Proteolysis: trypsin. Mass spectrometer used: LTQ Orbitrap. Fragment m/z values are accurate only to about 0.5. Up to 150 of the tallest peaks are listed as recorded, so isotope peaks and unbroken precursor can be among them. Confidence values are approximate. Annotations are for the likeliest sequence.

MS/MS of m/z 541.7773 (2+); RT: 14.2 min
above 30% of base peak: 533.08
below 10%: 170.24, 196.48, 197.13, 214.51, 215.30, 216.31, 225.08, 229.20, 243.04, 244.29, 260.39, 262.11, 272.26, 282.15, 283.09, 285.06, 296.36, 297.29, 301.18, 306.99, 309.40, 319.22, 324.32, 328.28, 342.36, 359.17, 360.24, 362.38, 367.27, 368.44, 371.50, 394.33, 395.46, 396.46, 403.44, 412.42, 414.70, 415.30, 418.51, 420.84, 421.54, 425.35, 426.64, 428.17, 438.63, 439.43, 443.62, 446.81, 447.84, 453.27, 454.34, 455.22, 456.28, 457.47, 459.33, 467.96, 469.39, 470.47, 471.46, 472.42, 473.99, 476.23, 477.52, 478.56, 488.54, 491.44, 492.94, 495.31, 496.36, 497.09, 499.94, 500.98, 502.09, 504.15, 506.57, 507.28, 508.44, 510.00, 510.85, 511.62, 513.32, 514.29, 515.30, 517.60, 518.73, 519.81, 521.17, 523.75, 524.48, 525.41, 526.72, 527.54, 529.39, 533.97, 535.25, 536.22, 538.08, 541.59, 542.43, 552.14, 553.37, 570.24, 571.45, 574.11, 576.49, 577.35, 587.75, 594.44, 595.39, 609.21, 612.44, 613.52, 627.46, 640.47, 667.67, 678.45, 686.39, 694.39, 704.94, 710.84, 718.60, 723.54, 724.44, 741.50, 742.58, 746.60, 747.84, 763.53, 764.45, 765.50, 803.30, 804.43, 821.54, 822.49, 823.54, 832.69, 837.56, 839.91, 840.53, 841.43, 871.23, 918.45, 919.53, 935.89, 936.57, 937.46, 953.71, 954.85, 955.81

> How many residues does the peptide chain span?
It has 10 residues.

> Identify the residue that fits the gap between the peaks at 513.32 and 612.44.
Observed difference: 99.12. Matching residue: valine (V). Residue mass: 99.07.

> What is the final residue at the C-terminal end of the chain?
Lysine, K.

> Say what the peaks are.
y5 (513.32), y6 (612.44), y7 (741.50), y8 (840.53), y8^2 (420.84), precursor-18^2 (533.08), y5 M+1 (514.29), y6 M+1 (613.52), y7 M+1 (742.58), y8 M+1 (841.43)

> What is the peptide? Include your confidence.
1) ELVEVGHGDK [near certain, 99%]

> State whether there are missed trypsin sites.
No missed sites.

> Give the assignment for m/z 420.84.
Ion y8^2 is the peak at m/z 420.84: the last 8 residues (VEVGHGDK), charge 2+.